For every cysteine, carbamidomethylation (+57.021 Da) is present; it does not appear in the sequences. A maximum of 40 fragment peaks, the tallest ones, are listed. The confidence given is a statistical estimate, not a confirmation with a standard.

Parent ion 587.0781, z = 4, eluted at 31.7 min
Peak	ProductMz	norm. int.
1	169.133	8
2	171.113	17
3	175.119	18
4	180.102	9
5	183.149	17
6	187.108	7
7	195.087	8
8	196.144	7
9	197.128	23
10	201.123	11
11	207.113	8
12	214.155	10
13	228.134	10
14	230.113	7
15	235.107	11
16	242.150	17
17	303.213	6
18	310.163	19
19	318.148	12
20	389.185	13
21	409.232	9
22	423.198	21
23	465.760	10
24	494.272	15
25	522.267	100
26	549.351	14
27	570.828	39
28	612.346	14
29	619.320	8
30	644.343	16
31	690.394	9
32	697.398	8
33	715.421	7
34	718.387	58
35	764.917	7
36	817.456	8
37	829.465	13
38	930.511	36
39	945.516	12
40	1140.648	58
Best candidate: HGIDVPVVAGIM[+15.9949]PITNANQVKR [99%]
Elemental formula: C102H173N31O30S
Mass error: +6.3 ppm
Share of listed intensity explained: 84%
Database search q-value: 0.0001
Protein match: Methylenetetrahydrofolate reductase (metF, C7GI33)
Organism: Roseburia intestinalis
Measured neutral mass: 2344.283 Da
Stretches of unproven order: H1-G2, I3-D4, A9-G10, P13-I14, A17-V20
Labelled peaks: y(1)+ +R 175.119, y(2)+ +K 303.213, y(6)+ 715.421, y(7)+ +N 829.465, y(8)+ +T 930.511, y(8)++ 465.760, y(10)+ +PI 1140.648, y(10)++ 570.828, y(11)++ +M[+15.9949] 644.343, y(14)++ +AGI 764.917, b(2)+ +HG 195.087, b(4)+ +ID 423.198, b(5)+ +V 522.267, b(6)+ +P 619.320, b(6)++ 310.163, b(7)+ +V 718.387, b(8)+ +V 817.456, b(8)++ 409.232, b(10)+ +AG 945.516, y(11)-CH4SO++ 612.346, a(5)+ 494.272, a(7)+ 690.394, VP-CO internal 169.133, GI internal 171.113, VP internal 197.128, QV internal 228.134, AGI internal 242.150, GIM[+15.9949] internal 318.148, AGIM[+15.9949] internal 389.185

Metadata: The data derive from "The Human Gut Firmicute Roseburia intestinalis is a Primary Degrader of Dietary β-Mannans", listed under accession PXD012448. Organism(s): Roseburia intestinalis L1-82. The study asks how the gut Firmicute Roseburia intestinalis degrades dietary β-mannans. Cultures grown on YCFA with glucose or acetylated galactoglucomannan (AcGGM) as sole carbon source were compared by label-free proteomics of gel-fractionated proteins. Conditions of this sample: strain: L1-82; genome: PRJNA30005; medium: YCFA with 0.5% glucose; time: mid-exponential phase. Digest: trypsin. Spectra were acquired by HCD fragmentation; the instrument was Q Exactive.